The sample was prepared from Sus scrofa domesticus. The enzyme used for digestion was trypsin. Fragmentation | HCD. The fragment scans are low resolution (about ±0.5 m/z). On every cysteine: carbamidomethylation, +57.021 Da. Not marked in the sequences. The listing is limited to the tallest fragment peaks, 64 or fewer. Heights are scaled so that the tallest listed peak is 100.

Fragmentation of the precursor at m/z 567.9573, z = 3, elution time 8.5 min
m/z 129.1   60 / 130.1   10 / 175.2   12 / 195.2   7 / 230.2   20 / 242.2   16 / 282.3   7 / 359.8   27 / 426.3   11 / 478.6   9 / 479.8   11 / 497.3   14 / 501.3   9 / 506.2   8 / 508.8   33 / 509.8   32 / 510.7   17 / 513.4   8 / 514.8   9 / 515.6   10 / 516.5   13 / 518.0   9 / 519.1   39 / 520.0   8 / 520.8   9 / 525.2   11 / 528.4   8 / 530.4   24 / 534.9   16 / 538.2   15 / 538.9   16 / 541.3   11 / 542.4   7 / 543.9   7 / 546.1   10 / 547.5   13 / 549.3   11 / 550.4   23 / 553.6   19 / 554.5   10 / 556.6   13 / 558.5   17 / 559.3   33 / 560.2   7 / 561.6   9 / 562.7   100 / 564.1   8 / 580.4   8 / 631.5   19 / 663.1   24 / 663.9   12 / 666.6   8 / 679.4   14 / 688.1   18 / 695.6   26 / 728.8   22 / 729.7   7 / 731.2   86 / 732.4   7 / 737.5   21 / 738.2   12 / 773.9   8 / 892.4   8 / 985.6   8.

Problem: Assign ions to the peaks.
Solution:
m/z 175.2: y1+
m/z 242.2: b2+
m/z 282.3: y5++
m/z 426.3: y4+
m/z 538.2: y13++
m/z 631.5: y15++
m/z 695.6: y17++
m/z 731.2: y18++

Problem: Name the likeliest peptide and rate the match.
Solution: LKAGAGEGGGGGGGLHGHGR (confident)

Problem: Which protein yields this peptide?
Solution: Phosphoinositide phospholipase C (PLCL2, A0A8D1JR30), residues 28 to 47.

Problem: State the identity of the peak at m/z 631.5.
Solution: The signal at m/z 631.5 is annotated y15++: the last 15 residues (GEGGGGGGGLHGHGR), charge 2+.

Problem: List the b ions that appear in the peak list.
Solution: b2.

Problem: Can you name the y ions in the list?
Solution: y1, y4, y5, y13, y15, y17 and y18.